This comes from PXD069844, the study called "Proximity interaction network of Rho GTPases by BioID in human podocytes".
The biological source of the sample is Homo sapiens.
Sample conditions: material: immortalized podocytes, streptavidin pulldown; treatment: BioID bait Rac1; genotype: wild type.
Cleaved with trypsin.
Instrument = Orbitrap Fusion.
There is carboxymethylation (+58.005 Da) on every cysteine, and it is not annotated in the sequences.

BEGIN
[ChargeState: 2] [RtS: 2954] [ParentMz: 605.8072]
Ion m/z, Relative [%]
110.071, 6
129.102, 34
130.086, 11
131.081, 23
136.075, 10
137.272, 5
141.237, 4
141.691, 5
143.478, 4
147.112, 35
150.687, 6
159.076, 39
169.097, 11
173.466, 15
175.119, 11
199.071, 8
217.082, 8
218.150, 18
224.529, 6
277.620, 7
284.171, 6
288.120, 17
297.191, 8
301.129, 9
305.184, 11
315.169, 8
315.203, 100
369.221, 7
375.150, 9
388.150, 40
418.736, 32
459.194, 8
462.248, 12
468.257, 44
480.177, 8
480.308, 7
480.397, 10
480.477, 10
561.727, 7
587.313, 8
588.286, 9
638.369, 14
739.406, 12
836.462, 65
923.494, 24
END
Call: SAESPTGLPSHK (99%)
Formula: C51H83N15O19; Calculated mass: 1209.5990 Da; Error: +0.7 ppm; Matched intensity: 53%; Bond coverage: 8 of 11; Protein's organism: Homo sapiens; Termini: one end was not made by the enzyme; Residues whose order the peaks leave open: S1-A2, G7-L8, P9-S10
Fragment assignments:
147.112  y1
284.171  y2
468.257  y4
638.369  y6
739.406  y7
836.462  y8
418.736  y8(2+)
923.494  y9
462.248  y9(2+)
159.076  b2
288.120  b3
375.150  b4
129.102  y1-H2O
130.086  y1-NH3
131.081  a2
199.071  internal-ES-H2O
217.082  internal-ES
110.071  imm(H)